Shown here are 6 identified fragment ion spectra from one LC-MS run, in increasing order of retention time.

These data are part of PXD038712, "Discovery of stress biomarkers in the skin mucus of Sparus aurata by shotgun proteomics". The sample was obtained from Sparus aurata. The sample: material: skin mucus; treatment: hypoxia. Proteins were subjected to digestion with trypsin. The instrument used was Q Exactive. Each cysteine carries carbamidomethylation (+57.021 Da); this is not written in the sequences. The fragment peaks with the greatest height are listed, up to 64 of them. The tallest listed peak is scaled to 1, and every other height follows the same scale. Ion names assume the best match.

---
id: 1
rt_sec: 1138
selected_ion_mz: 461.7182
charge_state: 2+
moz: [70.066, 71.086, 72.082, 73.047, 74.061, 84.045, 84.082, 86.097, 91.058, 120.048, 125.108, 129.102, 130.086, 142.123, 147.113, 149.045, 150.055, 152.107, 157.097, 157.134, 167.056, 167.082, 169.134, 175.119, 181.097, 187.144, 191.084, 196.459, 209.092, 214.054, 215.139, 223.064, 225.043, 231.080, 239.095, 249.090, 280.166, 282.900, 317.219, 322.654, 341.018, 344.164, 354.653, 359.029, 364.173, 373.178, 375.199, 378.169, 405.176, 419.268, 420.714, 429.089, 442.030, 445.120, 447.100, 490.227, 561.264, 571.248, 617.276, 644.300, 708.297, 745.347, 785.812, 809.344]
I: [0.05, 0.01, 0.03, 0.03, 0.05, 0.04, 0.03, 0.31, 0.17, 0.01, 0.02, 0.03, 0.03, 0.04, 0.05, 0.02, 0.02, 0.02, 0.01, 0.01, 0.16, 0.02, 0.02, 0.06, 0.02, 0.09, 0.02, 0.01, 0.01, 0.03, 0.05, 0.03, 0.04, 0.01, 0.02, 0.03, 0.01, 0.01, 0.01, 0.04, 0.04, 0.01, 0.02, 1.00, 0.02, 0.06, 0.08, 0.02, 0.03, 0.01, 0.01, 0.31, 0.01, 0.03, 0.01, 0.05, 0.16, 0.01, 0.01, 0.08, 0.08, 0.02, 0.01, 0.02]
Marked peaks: 175.119: y1, 375.199: y3, 490.227: y4, 561.264: y5, 708.297: y6, 354.653: y6++, 809.344: y7, 405.176: y7++, 215.139: b2, 644.300: y6-CH4SO, 322.654: y6-CH4SO++, 745.347: y7-CH4SO, 373.178: y7-CH4SO++, 344.164: b3-H2O, 187.144: a2, 74.061: Imm-T, 84.045: Imm-E-H2O, 86.097: Imm-L/I
Peptide call: LTM[Oxidation]ADAER
Estimated confidence: high
Other contenders: none

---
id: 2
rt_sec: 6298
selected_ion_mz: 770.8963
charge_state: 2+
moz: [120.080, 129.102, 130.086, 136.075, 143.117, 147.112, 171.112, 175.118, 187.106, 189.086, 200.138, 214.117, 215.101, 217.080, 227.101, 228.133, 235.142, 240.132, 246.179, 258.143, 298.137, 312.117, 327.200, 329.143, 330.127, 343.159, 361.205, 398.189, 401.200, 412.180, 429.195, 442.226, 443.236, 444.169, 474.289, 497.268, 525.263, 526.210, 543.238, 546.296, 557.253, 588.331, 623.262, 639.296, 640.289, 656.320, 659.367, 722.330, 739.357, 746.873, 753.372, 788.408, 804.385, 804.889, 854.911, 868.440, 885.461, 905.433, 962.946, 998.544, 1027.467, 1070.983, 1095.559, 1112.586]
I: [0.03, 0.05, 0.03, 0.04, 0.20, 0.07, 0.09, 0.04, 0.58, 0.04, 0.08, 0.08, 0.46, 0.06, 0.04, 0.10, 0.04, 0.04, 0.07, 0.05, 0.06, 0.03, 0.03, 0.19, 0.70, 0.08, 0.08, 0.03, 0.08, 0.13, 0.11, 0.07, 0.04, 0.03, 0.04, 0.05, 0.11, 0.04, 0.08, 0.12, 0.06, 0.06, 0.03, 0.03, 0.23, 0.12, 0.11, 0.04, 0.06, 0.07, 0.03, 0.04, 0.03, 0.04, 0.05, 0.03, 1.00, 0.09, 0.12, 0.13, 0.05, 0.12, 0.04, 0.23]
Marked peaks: 147.112: y1, 246.179: y2, 361.205: y3, 474.289: y4, 588.331: y5, 659.367: y6, 788.408: y7, 885.461: y8, 443.236: y8++, 998.544: y9, 1112.586: y10, 215.101: b2, 330.127: b3, 429.195: b4, 543.238: b5, 656.320: b6, 753.372: b7, 129.102: y1-H2O, 130.086: y1-NH3, 868.440: y8-NH3, 1095.559: y10-NH3, 312.117: b3-H2O, 526.210: b5-NH3, 639.296: b6-NH3, 187.106: a2, 401.200: a4, 200.138: internal NL-CO, 214.117: internal VN, 227.101: internal PE, 228.133: internal NL, 298.137: internal PEA, 327.200: internal VNL, 329.143: internal DVN, 343.159: internal NID, 412.180: internal PEAN, 442.226: internal DVNL, 525.263: internal PEANI, 640.289: internal PEANID
Peptide call: DVDVNLPEANIDVK
Estimated confidence: high
Other contenders: none

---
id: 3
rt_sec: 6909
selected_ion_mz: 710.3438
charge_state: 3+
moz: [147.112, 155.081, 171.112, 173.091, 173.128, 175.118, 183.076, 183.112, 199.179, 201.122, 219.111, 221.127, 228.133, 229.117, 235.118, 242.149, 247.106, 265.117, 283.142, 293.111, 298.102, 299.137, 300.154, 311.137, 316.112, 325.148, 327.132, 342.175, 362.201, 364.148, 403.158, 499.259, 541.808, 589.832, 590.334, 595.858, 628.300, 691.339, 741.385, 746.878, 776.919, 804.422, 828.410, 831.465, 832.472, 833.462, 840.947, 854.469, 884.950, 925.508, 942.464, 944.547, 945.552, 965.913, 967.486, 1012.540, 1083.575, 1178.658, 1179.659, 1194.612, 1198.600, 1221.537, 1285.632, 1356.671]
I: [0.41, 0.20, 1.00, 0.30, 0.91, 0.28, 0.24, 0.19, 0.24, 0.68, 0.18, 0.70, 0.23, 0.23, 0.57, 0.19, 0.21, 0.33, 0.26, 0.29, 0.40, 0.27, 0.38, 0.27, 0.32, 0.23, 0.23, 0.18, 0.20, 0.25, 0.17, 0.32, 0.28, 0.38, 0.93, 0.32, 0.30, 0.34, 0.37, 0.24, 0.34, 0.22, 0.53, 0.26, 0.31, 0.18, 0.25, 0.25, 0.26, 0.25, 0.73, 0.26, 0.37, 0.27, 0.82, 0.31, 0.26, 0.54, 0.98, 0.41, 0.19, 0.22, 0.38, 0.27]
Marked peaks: 147.112: y1, 362.201: y3, 499.259: y4, 628.300: y5, 741.385: y6, 854.469: y7, 925.508: y8, 1012.540: y9, 1083.575: y10, 1198.600: y11, 1285.632: y12, 1356.671: y13, 171.112: b2, 300.154: b3, 173.091: y3-NH3++
Peptide call: AVEYYFASDASAIIEHTNK
Estimated confidence: high
Other contenders: none
Likely co-fragmented peptide: EADLQQYVPHLQSNTILR [z=3] - 175.118: y1, 316.112: b3, 831.465: y7, 944.547: y8, 1178.658: y10

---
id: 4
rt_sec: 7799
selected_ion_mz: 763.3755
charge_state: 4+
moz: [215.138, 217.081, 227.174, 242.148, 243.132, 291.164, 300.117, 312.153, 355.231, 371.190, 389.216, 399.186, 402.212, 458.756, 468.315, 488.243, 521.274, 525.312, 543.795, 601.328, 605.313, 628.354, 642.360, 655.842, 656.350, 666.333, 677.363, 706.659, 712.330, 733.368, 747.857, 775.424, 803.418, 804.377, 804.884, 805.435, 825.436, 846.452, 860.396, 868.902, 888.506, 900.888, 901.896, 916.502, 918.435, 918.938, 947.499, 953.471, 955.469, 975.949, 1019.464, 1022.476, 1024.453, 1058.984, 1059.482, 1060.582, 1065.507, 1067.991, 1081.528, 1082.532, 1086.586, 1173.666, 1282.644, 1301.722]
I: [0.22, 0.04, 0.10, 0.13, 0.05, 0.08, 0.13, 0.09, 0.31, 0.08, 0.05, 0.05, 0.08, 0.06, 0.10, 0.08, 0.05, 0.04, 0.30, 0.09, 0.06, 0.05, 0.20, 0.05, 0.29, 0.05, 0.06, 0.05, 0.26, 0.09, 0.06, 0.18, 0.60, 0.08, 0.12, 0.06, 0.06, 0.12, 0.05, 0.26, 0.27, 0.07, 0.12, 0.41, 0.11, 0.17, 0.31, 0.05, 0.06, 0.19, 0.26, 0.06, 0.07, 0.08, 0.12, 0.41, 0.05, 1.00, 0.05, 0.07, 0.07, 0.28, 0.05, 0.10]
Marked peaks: 488.243: y4, 601.328: y5, 1086.586: y9, 543.795: y9++, 804.377: y13++, 868.902: y14++, 918.435: y15++, 975.949: y16++, 1019.464: y17++, 1067.991: y18++, 712.330: y18+++, 525.312: b5, 656.350: b6, 803.418: b7, 402.212: b7++, 916.502: b8, 458.756: b8++, 860.396: y14-NH3++, 1058.984: y18-H2O++, 1059.482: y18-NH3++, 628.354: a6, 775.424: a7, 888.506: a8, 215.138: internal IT, 217.081: internal SE, 300.117: internal PSD, 399.186: internal PSDV, 804.884: y13++ iso1, 918.938: y15++ iso1
Peptide call: GRPITMFIPSDVENYEDVRTELPSER
Estimated confidence: fairly high
Other contenders: none
Likely co-fragmented peptide: EISIQEFGVMVSGK [z=2] - 243.132: b2, 291.164: y3, 521.274: y5, 677.363: y7, 953.471: y9, 1081.528: y10

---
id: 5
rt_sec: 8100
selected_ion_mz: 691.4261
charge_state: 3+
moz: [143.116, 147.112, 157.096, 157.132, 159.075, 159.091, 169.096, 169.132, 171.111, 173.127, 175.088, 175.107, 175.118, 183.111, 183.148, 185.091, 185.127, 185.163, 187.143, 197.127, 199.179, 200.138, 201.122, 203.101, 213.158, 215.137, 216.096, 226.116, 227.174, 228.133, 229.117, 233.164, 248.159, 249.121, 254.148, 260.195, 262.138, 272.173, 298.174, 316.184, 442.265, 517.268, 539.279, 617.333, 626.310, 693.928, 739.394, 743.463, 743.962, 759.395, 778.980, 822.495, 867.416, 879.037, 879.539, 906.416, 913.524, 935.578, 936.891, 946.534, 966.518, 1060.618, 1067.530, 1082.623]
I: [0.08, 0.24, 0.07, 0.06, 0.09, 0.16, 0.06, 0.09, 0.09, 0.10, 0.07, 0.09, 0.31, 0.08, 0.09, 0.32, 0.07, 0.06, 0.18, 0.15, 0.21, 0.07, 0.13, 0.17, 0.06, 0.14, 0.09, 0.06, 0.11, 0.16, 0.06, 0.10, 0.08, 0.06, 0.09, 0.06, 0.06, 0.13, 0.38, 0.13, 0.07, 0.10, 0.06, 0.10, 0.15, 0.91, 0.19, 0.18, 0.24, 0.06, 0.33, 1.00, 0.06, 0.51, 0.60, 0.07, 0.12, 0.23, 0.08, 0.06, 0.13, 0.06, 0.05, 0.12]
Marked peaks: 175.118: y1, 693.928: y13++, 743.463: y14++, 778.980: y15++, 822.495: y16++, 879.037: y17++, 935.578: y18++, 203.101: b2, 316.184: b3, 1060.618: y10-NH3, 185.091: b2-H2O, 298.174: b3-H2O, 175.107: a2, 143.116: internal AV-CO, 159.075: internal SA, 169.132: internal VP-CO, 171.111: internal AV, 173.127: internal LS-CO, 183.111: internal LS-H2O, 185.163: internal VL-CO, 187.143: internal TL-CO, 197.127: internal VP, 199.179: internal LL-CO, 201.122: internal LS, 213.158: internal VL, 215.137: internal TL, 227.174: internal LL, 743.962: y14++ iso1, 879.539: y17++ iso1
Peptide call: TTLLSAVPVLPRPPVASVVR
Estimated confidence: fairly high
Other contenders: none

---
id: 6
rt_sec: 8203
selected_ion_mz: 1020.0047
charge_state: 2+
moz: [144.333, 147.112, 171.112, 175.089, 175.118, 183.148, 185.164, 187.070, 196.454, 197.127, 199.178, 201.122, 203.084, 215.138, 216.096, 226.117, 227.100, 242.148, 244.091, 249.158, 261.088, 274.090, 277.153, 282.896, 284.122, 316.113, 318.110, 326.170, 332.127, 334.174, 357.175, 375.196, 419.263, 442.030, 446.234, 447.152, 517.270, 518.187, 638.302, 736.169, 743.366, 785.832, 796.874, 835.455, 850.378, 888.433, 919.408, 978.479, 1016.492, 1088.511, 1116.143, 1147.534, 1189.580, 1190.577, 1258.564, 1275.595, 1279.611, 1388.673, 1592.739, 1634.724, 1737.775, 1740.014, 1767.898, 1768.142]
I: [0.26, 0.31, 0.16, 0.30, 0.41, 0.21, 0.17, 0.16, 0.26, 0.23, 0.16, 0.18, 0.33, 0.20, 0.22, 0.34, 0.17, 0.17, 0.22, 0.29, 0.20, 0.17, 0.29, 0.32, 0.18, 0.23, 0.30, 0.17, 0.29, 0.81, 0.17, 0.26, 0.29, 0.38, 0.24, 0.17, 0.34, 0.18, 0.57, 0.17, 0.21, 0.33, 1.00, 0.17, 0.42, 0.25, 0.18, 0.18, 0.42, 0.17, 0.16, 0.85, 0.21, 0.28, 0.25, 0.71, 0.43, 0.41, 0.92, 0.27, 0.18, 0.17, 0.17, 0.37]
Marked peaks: 638.302: y4, 850.378: y6, 978.479: y7, 1279.611: y10, 1592.739: y13, 796.874: y13++, 277.153: b2, 334.174: b3, 249.158: a2, 284.122: internal EGP
Peptide call: YLGLPSEGPFKPDHYRY
Estimated confidence: fairly high
Other contenders: none
Likely co-fragmented peptide: AMEADMLQMQEELAAAER [z=2] - 175.118: y1, 203.084: b2, 332.127: b3, 375.196: y3, 446.234: y4, 517.270: y5, 518.187: b5, 888.433: y8, 1016.492: y9, 1147.534: y10, 1275.595: y11, 1388.673: y12